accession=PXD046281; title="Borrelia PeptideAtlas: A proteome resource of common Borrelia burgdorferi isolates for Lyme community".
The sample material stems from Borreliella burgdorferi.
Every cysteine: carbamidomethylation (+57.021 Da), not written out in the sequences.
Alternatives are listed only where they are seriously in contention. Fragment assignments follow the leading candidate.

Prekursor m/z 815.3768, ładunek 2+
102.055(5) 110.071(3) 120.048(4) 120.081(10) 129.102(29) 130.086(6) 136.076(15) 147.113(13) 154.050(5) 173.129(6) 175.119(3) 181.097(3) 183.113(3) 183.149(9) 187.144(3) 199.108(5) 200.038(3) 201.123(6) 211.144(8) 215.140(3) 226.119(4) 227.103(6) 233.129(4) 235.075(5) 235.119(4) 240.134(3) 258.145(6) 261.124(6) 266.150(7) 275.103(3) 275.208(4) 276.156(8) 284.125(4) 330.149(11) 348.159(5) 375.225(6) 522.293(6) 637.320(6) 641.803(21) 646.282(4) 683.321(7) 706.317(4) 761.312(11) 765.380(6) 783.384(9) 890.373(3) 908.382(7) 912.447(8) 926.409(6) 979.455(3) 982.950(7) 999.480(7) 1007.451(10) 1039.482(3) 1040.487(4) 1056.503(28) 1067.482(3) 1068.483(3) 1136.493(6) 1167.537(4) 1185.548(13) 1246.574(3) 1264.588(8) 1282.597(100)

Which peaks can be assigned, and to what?
147.113: y1; 276.156: y2; 375.225: y3; 522.293: y4; 637.320: y5; 765.380: y6; 912.447: y7; 999.480: y8; 1056.503: y9; 1185.548: y10; 1282.597: y11; 641.803: y11++; 201.123: b2; 348.159: b3; 129.102: y1-H2O; 130.086: y1-NH3; 258.145: y2-H2O; 1039.482: y9-NH3; 1167.537: y10-H2O; 1264.588: y11-H2O; 706.317: y12-H2O++; 183.113: b2-H2O; 330.149: b3-H2O; 173.129: a2; 783.384: parent-CH4SO++; 199.108: internal-PE-CO; 227.103: internal-PE; 235.075: internal-SM(ox); 284.125: internal-PEG; 646.282: internal-PEGSFQ; 102.055: imm(E); 120.081: imm(F)

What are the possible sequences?
ISM(ox)PEGSFQN(deam)FVEK - 0.98

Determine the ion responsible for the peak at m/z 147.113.
Peak at m/z 147.113, assigned y1: the last residue (K), charge 1+.

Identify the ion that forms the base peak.
The peak at m/z 1282.597 is y11: the last 11 residues (PEGSFQNFVEK), charge 1+.

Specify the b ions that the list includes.
b2 and b3.